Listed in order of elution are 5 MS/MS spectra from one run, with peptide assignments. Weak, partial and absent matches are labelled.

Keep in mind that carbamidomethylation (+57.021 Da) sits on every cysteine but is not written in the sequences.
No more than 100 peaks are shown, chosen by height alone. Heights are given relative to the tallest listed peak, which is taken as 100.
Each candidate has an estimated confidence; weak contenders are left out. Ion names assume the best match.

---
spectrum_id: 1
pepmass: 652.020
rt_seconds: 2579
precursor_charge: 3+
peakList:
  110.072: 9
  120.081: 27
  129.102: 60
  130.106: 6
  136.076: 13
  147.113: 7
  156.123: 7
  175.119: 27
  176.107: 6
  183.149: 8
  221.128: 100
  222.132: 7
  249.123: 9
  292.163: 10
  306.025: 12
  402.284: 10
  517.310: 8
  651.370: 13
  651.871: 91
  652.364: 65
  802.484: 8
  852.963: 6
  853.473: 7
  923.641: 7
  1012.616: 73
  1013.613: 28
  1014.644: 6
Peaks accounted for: 221.128: a2; 1012.616: y9; 1013.613: y9 M+1; 175.119: y1; 120.081: F immonium; 136.076: Y immonium; 402.284: y3; 249.123: b2; 517.310: y4; 802.484: y7; 222.132: a2 M+1; 852.963: y15^2
Potential peptides: {"TFNATDYKPIATIDVKR as its M+1 isotope": 0.90}
Explained intensity: 50%
From protein: DDB1- and CUL4-associated factor 1 (DCAF1, Q9Y4B6)
Observed mass: 1953.038 Da (M+1 peak)

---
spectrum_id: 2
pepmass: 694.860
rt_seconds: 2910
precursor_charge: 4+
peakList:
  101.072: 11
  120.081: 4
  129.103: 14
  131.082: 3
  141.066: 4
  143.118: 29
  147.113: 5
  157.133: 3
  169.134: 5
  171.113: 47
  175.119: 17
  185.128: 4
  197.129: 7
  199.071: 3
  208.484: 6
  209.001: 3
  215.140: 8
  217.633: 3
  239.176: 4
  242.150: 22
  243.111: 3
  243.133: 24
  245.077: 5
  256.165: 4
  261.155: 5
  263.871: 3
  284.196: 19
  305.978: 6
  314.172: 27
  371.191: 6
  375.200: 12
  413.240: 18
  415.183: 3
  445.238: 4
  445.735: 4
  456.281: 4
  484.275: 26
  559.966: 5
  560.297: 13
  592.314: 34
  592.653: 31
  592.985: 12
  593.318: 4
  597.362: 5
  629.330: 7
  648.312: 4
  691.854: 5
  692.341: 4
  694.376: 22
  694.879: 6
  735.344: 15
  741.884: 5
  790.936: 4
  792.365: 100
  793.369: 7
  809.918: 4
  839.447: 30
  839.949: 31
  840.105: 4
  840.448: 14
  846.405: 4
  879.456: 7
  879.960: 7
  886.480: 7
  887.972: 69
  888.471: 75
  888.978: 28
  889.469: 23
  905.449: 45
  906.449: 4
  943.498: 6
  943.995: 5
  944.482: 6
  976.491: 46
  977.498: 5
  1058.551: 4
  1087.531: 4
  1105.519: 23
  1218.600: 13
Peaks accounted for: 792.365: y7; 171.113: b2; 976.491: y9; 905.449: y8; 143.118: a2; 314.172: internal LEA; 243.133: internal LE; 242.150: internal ALG; 284.196: internal AVL; 413.240: b4; 735.344: y6; 129.103: y1-H2O; 375.200: y3; 215.140: internal LE-CO; 793.369: y7 M+1; 371.191: internal EALG; 597.362: b6; 261.155: y2; 147.113: y1; 977.498: y9 M+1; 648.312: y5; 906.449: y8 M+1; 185.128: internal IA; 120.081: F immonium; 157.133: internal IA-CO; 131.082: y2^2
Potential peptides: {"GLELIASENFASRAVLEALGSCLNNK": 0.98}
Explained intensity: 43%
From protein: Serine hydroxymethyltransferase, cytosolic (SHMT1, P34896)
Observed mass: 2775.411 Da

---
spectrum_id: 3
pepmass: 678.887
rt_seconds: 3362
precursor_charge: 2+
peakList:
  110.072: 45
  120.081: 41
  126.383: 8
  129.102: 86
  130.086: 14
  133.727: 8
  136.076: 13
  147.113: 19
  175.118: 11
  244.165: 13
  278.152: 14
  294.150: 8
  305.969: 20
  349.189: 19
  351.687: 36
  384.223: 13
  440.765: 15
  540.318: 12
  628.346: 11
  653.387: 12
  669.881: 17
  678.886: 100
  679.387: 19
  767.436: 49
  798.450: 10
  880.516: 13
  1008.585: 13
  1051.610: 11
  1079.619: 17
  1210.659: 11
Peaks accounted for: 678.886: precursor^2; 129.102: y1-H2O; 767.436: b6; 349.189: y3; 147.113: y1; 679.387: precursor^2 M+1; 1079.619: b9; 669.881: precursor-H2O^2; 440.765: b7^2; 130.086: y1-NH3; 278.152: y2; 384.223: b6^2; 880.516: b7; 1008.585: b8; 653.387: b5; 540.318: b9^2; 1210.659: b10
Potential peptides: {"(ac)-LRLEVNLQAMK": 0.45}
Observed mass: 1355.759 Da

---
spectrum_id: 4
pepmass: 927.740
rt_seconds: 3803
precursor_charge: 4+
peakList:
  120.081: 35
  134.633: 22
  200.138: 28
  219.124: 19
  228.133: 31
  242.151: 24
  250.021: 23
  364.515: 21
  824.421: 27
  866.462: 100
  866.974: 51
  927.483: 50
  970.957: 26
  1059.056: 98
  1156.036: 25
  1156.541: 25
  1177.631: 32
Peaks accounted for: 866.462: y15^2; 1059.056: y20^2; 120.081: F immonium; 1177.631: y10; 228.133: internal GAV; 824.421: y7
Potential peptides: {"IPAGAVSVFLGDTDVFGAASVPSLKEPQKPEQPTPR as its M+2 isotope": 0.60}
Observed mass: 3706.931 Da (M+2 peak)

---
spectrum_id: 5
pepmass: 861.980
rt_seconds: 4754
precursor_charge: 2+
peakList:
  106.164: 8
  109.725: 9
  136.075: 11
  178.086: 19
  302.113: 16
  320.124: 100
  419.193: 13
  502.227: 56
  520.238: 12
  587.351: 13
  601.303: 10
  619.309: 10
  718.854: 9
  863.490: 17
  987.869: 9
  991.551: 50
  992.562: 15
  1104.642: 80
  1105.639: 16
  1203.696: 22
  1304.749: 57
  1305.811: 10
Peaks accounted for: 320.124: b2; 1104.642: y9; 1304.749: y11; 502.227: b4-H2O; 991.551: y8; 1203.696: y10; 178.086: a1; 302.113: b2-H2O; 1105.639: y9 M+1; 992.562: y8 M+1; 587.351: y5; 419.193: b3; 520.238: b4; 136.075: Y immonium; 619.309: b5; 601.303: b5-H2O
Potential peptides: {"(ac)-YNVTVIQYIGELLR": 0.40}
Observed mass: 1721.945 Da

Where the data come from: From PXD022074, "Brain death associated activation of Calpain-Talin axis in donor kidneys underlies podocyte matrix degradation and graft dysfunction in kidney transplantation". The biological material was derived from Homo sapiens. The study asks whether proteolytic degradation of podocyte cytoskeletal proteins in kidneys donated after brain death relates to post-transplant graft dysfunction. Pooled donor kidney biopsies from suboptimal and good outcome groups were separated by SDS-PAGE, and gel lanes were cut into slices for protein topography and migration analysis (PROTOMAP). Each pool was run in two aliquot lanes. The sample: run type: fraction series; material: kidney cortex biopsy, pooled; fraction: gel slice 05. The peptides come from proteins digested with trypsin. Measurements were performed with Q Exactive HF as the instrument.